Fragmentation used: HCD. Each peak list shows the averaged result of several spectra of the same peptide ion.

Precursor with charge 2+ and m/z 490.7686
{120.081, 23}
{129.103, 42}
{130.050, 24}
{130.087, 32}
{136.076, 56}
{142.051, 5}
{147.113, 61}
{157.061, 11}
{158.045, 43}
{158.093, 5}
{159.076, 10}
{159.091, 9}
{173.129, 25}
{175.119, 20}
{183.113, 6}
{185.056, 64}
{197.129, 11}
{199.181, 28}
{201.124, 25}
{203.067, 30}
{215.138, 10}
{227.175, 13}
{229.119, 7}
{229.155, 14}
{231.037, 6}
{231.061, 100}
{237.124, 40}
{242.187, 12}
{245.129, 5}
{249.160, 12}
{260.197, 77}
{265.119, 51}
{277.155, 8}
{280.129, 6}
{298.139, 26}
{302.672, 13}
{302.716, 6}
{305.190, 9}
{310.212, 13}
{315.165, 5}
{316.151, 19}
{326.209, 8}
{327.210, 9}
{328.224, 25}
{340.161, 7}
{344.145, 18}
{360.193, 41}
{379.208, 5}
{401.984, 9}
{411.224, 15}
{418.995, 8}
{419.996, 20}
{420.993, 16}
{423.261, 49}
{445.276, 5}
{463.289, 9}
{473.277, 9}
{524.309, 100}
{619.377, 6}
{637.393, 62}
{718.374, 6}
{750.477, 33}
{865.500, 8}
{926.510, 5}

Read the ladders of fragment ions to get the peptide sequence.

Precursor at m/z 490.7686 and 2+, hence neutral mass 979.523 Da.

Stepping through the y ions from the C-terminus, beginning from water plus a proton (19.018):
y1 147.113: +128.095 = K
y2 260.197: +113.084 = L/I
y3 423.261: +163.064 = Y
y4 524.309: +101.048 = T
y5 637.393: +113.084 = L/I
y6 750.477: +113.084 = L/I
y7 865.500: +115.023 = D
Remaining mass between the last y ion and MH+: 115.03 = D

b ions read from the N-terminal end; the starting point is a proton (1.007):
b2 231.061: +230.054 = tentatively D + D
b3 344.145: +113.084 = L/I

The peptide that matches is DDLLTYIK, with a calculated mass of 979.523 Da. These steps cannot tell L from I.

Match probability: 0.99
What each peak is:
ion	m/z
y1	147.113
y2	260.197
y3	423.261
y4	524.309
y5	637.393
y6	750.477
y7	865.500
b2	231.061
b3	344.145
y1-H2O	129.103
y1-NH3	130.087
y2-H2O	242.187
y5-H2O	619.377
a2	203.067
a3	316.151
internal LT-H2O	197.129
internal LL-CO	199.181
internal DL-CO	201.124
internal LT	215.138
internal LL	227.175
internal DL	229.119
internal TY-CO	237.124
internal YI-CO	249.160
internal TY	265.119
internal YI	277.155
internal LLT-H2O	310.212
internal LLT	328.224
imm. Y	136.076